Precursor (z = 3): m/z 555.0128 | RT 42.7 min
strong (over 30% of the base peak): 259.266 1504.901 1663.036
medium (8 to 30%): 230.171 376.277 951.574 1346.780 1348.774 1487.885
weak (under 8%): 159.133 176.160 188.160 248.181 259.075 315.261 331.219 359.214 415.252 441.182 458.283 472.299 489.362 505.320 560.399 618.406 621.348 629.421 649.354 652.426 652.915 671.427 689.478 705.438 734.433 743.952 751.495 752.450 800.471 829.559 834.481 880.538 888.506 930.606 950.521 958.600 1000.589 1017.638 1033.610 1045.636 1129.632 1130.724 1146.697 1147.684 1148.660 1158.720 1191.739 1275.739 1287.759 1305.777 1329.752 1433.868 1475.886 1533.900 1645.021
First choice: (tmt)-ELK(tmt)ESLEK(tmt)
Reliability: 90%
PTMs: a TMT 6/10/11-plex tag on the N-terminus, a TMT 6/10/11-plex tag on K3 and a TMT 6/10/11-plex tag on K8
Precursor mass error: -0.4 ppm
Bonds covered: 7 of 7
Observed mass: 1662.017 Da
Matched peaks:
1663.036 → parent
230.171 → cleaved tag
376.277 → y1
359.214 → b1
1287.759 → b7
705.438 → y4
958.600 → b4
1045.636 → b5
505.320 → y2
834.481 → y5
1158.720 → b6
652.915 → y7++
331.219 → a1
1191.739 → y6
930.606 → a4
1130.724 → a6
618.406 → y3
1017.638 → a5
472.299 → b2
829.559 → b3

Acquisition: This one is from Bacillus subtilis PY79. Conditions of this sample: strain: PY79; material: mature spores; extract: high pH reversed-phase peptide fraction; fraction: 4. Protein digestion was performed with trypsin. Tandem mass spectra were obtained on Orbitrap Fusion.